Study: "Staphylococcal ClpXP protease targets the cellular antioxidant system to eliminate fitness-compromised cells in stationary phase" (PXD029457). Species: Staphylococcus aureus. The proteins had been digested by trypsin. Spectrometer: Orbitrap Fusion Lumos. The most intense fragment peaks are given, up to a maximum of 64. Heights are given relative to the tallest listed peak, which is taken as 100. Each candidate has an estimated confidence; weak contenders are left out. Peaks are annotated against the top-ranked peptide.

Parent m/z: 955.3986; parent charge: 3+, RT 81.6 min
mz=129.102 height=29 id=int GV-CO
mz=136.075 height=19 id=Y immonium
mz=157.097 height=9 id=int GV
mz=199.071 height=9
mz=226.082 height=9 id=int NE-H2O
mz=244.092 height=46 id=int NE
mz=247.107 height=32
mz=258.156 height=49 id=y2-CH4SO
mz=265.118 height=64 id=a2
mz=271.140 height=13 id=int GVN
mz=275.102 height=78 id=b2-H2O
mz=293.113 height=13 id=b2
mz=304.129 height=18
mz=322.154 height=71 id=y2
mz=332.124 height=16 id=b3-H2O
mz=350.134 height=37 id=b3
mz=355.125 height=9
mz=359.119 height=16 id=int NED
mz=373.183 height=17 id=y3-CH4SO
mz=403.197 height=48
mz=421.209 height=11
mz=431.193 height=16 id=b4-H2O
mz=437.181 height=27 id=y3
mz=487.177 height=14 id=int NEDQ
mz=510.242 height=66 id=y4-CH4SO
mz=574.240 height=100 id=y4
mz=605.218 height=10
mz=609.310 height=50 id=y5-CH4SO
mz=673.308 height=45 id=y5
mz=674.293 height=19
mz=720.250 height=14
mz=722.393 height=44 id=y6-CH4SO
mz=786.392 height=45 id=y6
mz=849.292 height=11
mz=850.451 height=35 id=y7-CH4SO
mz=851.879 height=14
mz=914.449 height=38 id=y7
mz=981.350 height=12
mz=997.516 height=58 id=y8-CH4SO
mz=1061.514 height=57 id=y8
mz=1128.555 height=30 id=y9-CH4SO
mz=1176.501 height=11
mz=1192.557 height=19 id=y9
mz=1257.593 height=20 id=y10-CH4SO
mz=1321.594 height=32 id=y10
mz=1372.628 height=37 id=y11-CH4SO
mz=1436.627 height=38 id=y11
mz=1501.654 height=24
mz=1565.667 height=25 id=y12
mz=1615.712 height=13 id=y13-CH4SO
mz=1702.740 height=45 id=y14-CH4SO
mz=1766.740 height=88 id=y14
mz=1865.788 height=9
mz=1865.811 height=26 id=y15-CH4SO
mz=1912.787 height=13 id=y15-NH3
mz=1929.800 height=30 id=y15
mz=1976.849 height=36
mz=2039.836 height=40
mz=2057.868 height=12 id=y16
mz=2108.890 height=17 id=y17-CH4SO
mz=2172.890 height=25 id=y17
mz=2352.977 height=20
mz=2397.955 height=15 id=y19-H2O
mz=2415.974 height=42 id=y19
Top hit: EYGVNEDQYSNEDEMFQLVHDM(ox)R, very high, 99%
PTMs: oxidation on M22 | Elemental formula: C120H174N32O46S2 | Explained intensity: 82% | Bond coverage: 18 of 22 | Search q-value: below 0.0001 | Protein: Fructose-bisphosphate aldolase class 1 (fda, P67472) | Location: 32-54 | Organism: Staphylococcus aureus